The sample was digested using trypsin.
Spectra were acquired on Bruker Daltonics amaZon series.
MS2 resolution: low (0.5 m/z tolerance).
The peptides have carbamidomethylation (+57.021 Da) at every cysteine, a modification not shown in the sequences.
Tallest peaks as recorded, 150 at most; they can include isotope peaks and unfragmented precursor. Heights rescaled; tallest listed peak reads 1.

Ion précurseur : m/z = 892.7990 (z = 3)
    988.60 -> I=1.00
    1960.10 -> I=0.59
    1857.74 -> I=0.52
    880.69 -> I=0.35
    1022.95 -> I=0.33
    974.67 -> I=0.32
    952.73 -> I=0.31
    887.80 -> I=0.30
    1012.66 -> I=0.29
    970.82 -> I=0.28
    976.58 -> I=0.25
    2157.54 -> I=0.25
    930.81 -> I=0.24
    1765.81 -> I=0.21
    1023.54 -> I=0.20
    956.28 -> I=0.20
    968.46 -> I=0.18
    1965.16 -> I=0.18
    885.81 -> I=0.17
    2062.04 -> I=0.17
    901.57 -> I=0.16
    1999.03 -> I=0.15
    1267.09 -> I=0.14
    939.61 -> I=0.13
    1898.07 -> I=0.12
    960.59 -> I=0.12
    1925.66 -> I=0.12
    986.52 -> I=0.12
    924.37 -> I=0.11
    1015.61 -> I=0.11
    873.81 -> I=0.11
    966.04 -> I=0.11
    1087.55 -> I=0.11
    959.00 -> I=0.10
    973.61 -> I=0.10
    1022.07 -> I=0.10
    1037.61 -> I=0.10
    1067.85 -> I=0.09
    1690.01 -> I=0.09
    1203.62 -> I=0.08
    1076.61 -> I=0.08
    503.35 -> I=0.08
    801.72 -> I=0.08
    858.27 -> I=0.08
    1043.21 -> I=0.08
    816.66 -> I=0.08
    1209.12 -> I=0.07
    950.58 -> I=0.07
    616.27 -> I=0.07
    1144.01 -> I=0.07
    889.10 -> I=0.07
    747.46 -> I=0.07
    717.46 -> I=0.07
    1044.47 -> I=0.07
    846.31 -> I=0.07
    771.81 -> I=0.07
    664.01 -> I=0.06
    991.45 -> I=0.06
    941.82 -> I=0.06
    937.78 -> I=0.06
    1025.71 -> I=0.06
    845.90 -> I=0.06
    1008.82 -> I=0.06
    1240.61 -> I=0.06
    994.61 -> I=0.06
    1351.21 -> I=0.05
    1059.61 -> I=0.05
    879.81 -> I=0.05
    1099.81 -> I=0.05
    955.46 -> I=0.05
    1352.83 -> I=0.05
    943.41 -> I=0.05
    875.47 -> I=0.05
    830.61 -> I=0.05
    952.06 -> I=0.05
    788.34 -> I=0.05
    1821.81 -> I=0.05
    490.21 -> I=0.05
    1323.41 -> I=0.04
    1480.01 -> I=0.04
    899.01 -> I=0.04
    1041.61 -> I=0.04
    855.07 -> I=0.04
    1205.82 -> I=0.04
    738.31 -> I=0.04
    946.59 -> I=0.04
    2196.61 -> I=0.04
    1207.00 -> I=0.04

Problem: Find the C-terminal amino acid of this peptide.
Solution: Lysine, i.e. K.

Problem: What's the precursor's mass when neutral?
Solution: 2675.375 Da, the result of (m/z minus 1.00728) times 3.

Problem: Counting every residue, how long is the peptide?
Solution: 26 residues long.

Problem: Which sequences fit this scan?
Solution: FLEGGEVEITGAFPAGIIGTTLENLK
Posterior probability: 99%
Also possible: none found

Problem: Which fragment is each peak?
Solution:
503.35,y_4
664.01,y_13²⁺
717.46,y_6
801.72,y_16²⁺
875.47,y_8
901.57,b_18²⁺
946.59,a_9
974.67,b_9
988.60,y_9
1022.07,b_21-H2O²⁺
1022.95,y_20²⁺
1087.55,b_22²⁺ or y_21²⁺
1203.62,b_12
1960.10,b_20